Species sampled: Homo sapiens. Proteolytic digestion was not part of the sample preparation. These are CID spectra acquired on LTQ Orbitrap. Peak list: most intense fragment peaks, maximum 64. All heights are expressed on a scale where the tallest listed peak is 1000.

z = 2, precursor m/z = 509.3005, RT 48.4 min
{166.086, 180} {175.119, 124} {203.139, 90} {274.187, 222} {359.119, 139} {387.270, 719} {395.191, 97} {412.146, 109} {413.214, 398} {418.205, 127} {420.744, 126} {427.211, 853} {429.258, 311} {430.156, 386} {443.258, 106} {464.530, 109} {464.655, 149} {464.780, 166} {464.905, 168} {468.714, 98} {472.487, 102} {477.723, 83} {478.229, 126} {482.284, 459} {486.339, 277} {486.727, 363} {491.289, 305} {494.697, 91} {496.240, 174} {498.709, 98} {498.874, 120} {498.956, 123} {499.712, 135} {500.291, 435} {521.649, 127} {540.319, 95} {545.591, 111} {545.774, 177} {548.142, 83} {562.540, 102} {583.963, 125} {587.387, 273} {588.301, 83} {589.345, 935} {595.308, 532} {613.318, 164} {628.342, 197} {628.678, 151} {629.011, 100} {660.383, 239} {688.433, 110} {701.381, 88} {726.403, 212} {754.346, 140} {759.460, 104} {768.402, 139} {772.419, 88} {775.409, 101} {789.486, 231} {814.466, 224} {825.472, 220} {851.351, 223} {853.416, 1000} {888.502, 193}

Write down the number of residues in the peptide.
Residues: 9.

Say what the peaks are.
175.119 y1 +R, 274.187 y2 +V, 387.270 y3 +L, 486.339 y4 +V, 587.387 y5 +T, 688.433 y6 +T, 789.486 y7 +T, 613.318 b6-H2O, 726.403 b7-H2O, 825.472 b8-H2O, 500.291 p-H2O^2

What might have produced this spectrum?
{"EVTTTVLVR": "very high, 99%"}

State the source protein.
Intercellular adhesion molecule 1 (ICAM1, P05362), residues 168 to 176.

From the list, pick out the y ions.
y1, y2, y3, y4, y5, y6 and y7.

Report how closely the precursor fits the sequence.
The calculated m/z is 509.3006, so the error is -0.2 ppm.